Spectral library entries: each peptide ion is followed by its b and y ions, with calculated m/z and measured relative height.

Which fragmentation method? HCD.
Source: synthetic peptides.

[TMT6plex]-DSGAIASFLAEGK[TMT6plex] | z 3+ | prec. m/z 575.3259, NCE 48
1) [217.152]=0.02 y(2)++
2) [345.197]=0.12 b(1)
3) [376.276]=0.13 y(1)
4) [432.229]=0.05 b(2)
5) [433.297]=0.39 y(2)
6) [489.251]=0.15 b(3)
7) [560.288]=1.00 b(4)
8) [562.340]=0.27 y(3)
9) [633.377]=0.24 y(4)
10) [673.372]=0.43 b(5)
11) [744.409]=0.23 b(6)
12) [746.461]=0.05 y(5)
13) [831.441]=0.20 b(7)

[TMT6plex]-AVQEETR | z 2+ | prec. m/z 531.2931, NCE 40
1) [175.119]=1.00 y(1)
2) [276.167]=0.45 y(2)
3) [301.207]=0.15 b(1)
4) [400.276]=0.18 b(2)
5) [405.209]=0.06 y(3)
6) [528.334]=0.16 b(3)
7) [657.377]=0.25 b(4)
8) [662.310]=0.05 y(5)
9) [761.379]=0.08 y(6)
10) [786.419]=0.15 b(5)

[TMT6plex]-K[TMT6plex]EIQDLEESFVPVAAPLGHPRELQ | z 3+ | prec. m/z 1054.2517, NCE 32
1) [147.076]=0.10 y(1)
2) [358.739]=0.02 b(2)++
3) [418.722]=0.01 y(7)++
4) [479.310]=0.03 b(4)++
5) [523.791]=0.11 y(9)++
6) [536.824]=0.35 b(5)++
7) [559.309]=0.07 y(10)++
8) [587.428]=0.07 b(1)
9) [593.366]=0.09 b(6)++
10) [594.828]=0.04 y(11)++
11) [642.357]=0.18 y(5)
12) [657.887]=0.26 b(7)++
13) [692.888]=0.27 y(13)++
14) [716.471]=0.03 b(2)
15) [722.408]=0.50 b(8)++
16) [742.423]=0.04 y(14)++
17) [765.924]=1.00 b(9)++
18) [779.416]=0.04 y(6)
19) [829.555]=0.02 b(3)
20) [836.437]=0.07 y(7)
21) [839.459]=0.73 b(10)++
22) [888.993]=0.70 b(11)++
23) [957.613]=0.02 b(4)
24) [987.053]=0.03 b(13)++
25) [1046.574]=0.43 y(9)
26) [1058.091]=0.02 b(15)++
27) [1072.640]=0.07 b(5)
28) [1117.611]=0.15 y(10)
29) [1185.724]=0.04 b(6)
30) [1188.648]=0.14 y(11)
31) [1287.717]=0.05 y(12)
32) [1314.767]=0.02 b(7)
33) [1384.770]=0.82 y(13)
34) [1386.776]=0.08 b(21)++
35) [1443.810]=0.03 b(8)
36) [1483.838]=0.06 y(14)
37) [1530.842]=0.02 b(9)
38) [1677.910]=0.03 b(10)
39) [1776.978]=0.05 b(11)

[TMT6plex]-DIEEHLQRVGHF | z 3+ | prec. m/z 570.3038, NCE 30
1) [166.086]=0.48 y(1)
2) [303.145]=0.18 y(2)
3) [345.197]=0.51 b(1)
4) [360.167]=0.09 y(3)
5) [427.216]=1.00 b(5)++
6) [428.743]=0.06 y(7)++
7) [458.281]=0.16 b(2)
8) [459.235]=0.05 y(4)
9) [483.758]=0.27 b(6)++
10) [497.272]=0.29 y(8)++
11) [547.788]=0.12 b(7)++
12) [561.794]=0.43 y(9)++
13) [587.324]=0.53 b(3)
14) [615.336]=0.15 y(5)
15) [625.838]=0.21 b(8)++
16) [675.372]=0.11 b(9)++
17) [703.883]=0.38 b(10)++
18) [716.366]=0.66 b(4)
19) [743.395]=0.46 y(6)
20) [772.413]=0.32 b(11)++
21) [853.425]=0.11 b(5)
22) [856.479]=0.38 y(7)

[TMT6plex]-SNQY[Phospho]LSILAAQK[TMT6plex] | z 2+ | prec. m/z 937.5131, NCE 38
1) [317.202]=0.37 b(1)
2) [376.276]=1.00 y(1)
3) [431.245]=0.40 b(2)
4) [504.334]=0.63 y(2)
5) [559.304]=0.49 b(3)
6) [575.371]=0.69 y(3)
7) [646.409]=0.76 y(4)
8) [759.493]=0.67 y(5)
9) [802.333]=0.39 b(4)
10) [872.577]=0.21 y(6)
11) [915.417]=0.30 b(5)
12) [959.609]=0.39 y(7)
13) [1002.450]=0.32 b(6)
14) [1072.693]=0.17 y(8)
15) [1115.534]=0.22 b(7)
16) [1228.618]=0.28 b(8)
17) [1299.655]=0.18 b(9)
18) [1315.722]=0.04 y(9)
19) [1370.692]=0.10 b(10)
20) [1498.750]=0.03 b(11)
21) [1557.824]=0.04 y(11)

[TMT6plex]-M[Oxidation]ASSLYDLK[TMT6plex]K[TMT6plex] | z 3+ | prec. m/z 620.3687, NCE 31
1) [367.270]=0.02 y(2)++
2) [376.276]=0.08 y(1)
3) [377.206]=0.05 b(1)
4) [423.812]=1.00 y(3)++
5) [448.243]=0.02 b(2)
6) [481.326]=0.06 y(4)++
7) [535.275]=0.01 b(3)
8) [562.858]=0.04 y(5)++
9) [619.400]=0.03 y(6)++
10) [622.307]=0.01 b(4)
11) [662.916]=0.07 y(7)++
12) [706.432]=0.07 y(8)++
13) [735.391]=0.02 b(5)
14) [741.950]=0.18 y(9)++
15) [846.618]=0.01 y(3)
16) [961.645]=0.02 y(4)
17) [1013.481]=0.15 b(7)

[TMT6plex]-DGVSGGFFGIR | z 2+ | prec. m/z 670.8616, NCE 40
1) [175.119]=1.00 y(1)
2) [288.203]=0.05 y(2)
3) [345.197]=0.56 b(1)
4) [402.219]=0.37 b(2)
5) [492.293]=0.08 y(4)
6) [501.287]=0.32 b(3)
7) [588.319]=0.13 b(4)
8) [639.361]=0.05 y(5)
9) [645.341]=0.14 b(5)
10) [696.383]=0.04 y(6)
11) [702.362]=0.69 b(6)
12) [753.404]=0.13 y(7)
13) [840.436]=0.26 y(8)
14) [849.430]=0.58 b(7)
15) [939.505]=0.04 y(9)
16) [996.526]=0.86 y(10)
17) [1053.520]=0.30 b(9)

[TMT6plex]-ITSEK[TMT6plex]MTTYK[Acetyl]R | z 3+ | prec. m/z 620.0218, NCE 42
1) [175.119]=1.00 y(1)
2) [343.254]=0.48 b(1)
3) [345.224]=0.09 y(2)
4) [444.302]=0.14 b(2)
5) [508.288]=0.11 y(3)
6) [509.321]=0.30 b(5)++
7) [531.334]=0.09 b(3)
8) [574.841]=0.18 b(6)++
9) [599.844]=0.15 y(7)++
10) [609.336]=0.12 y(4)
11) [625.365]=0.24 b(7)++
12) [660.377]=0.20 b(4)
13) [675.889]=0.16 b(8)++
14) [707.882]=0.09 y(9)++
15) [710.383]=0.13 y(5)
16) [757.420]=0.06 b(9)++
17) [758.406]=0.29 y(10)++
18) [841.424]=0.15 y(6)
19) [1198.682]=0.03 y(7)

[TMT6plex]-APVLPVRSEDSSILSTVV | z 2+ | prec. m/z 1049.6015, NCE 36
1) [118.086]=0.02 y(1)
2) [217.155]=0.10 y(2)
3) [301.207]=1.00 b(1)
4) [398.260]=0.04 b(2)
5) [497.328]=0.20 b(3)
6) [589.858]=0.07 b(9)++
7) [610.413]=0.35 b(4)
8) [647.372]=0.62 b(10)++
9) [690.888]=0.05 b(11)++
10) [734.404]=0.27 b(12)++
11) [790.946]=0.46 b(13)++
12) [806.534]=0.05 b(6)
13) [847.488]=0.50 b(14)++
14) [891.004]=0.37 b(15)++
15) [941.528]=0.32 b(16)++
16) [991.062]=0.20 b(17)++
17) [1292.669]=0.02 y(12)
18) [1293.736]=0.11 b(10)
19) [1467.800]=0.05 b(12)
20) [1488.790]=0.11 y(14)
21) [1580.885]=0.06 b(13)
22) [1601.875]=0.04 y(15)
23) [1693.969]=0.04 b(14)
24) [1781.001]=0.04 b(15)
25) [1797.996]=0.21 y(17)

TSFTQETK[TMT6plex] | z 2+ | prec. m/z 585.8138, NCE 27
1) [189.087]=0.13 b(2)
2) [336.155]=0.13 b(3)
3) [367.716]=0.14 y(4)++
4) [376.276]=0.40 y(1)
5) [418.240]=0.23 y(5)++
6) [437.203]=0.22 b(4)
7) [477.323]=0.92 y(2)
8) [491.774]=0.23 y(6)++
9) [535.290]=0.03 y(7)++
10) [565.262]=0.08 b(5)
11) [606.366]=1.00 y(3)
12) [694.304]=0.07 b(6)
13) [734.425]=0.55 y(4)
14) [795.352]=0.01 b(7)
15) [835.472]=0.39 y(5)
16) [982.541]=0.05 y(6)

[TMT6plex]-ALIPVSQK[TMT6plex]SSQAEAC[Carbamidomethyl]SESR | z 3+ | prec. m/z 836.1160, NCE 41
1) [175.119]=0.12 y(1)
2) [262.151]=0.23 y(2)
3) [301.207]=0.63 b(1)
4) [391.194]=0.03 y(3)
5) [414.291]=1.00 b(2)
6) [478.226]=0.03 y(4)
7) [527.375]=0.46 b(3)
8) [638.256]=0.03 y(5)
9) [648.426]=0.03 b(8)++
10) [709.293]=0.12 y(6)
11) [723.497]=0.04 b(5)
12) [784.880]=0.02 y(12)++
13) [799.488]=0.04 b(11)++
14) [810.529]=0.02 b(6)
15) [835.006]=0.03 b(12)++
16) [838.336]=0.03 y(7)
17) [892.426]=0.04 y(14)++
18) [899.527]=0.03 b(13)++
19) [909.373]=0.04 y(8)
20) [990.486]=0.11 y(16)++
21) [1124.464]=0.04 y(10)
22) [1211.496]=0.07 y(11)

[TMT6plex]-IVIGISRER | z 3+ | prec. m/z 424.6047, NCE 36
1) [175.119]=0.46 y(1)
2) [230.635]=0.03 y(3)++
3) [274.151]=0.06 y(4)++
4) [304.162]=0.11 y(2)
5) [330.693]=0.02 y(5)++
6) [343.254]=0.67 b(1)
7) [359.204]=0.11 y(6)++
8) [415.746]=0.15 y(7)++
9) [442.323]=1.00 b(2)
10) [460.263]=0.02 y(3)
11) [465.280]=0.36 y(8)++
12) [484.826]=0.11 b(7)++
13) [547.295]=0.10 y(4)
14) [549.348]=0.08 b(8)++
15) [555.407]=0.16 b(3)
16) [612.428]=0.62 b(4)
17) [660.379]=0.03 y(5)
18) [717.400]=0.21 y(6)
19) [725.512]=0.06 b(5)
20) [830.484]=0.11 y(7)
21) [929.553]=0.08 y(8)

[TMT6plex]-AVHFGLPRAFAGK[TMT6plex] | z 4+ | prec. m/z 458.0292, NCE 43
1) [269.171]=0.16 b(3)++
2) [301.207]=0.82 b(1)
3) [342.705]=0.03 b(4)++
4) [371.216]=0.13 b(5)++
5) [376.276]=0.06 y(1)
6) [400.276]=1.00 b(2)
7) [427.758]=0.02 b(6)++
8) [433.297]=0.17 y(2)
9) [488.301]=0.13 y(7)++
10) [504.334]=0.12 y(3)
11) [537.335]=0.16 b(3)
12) [544.843]=0.02 y(8)++
13) [573.353]=0.20 y(9)++
14) [646.887]=0.10 y(10)++
15) [651.403]=0.06 y(4)
16) [722.440]=0.06 y(5)
17) [741.424]=0.02 b(5)
18) [854.509]=0.01 b(6)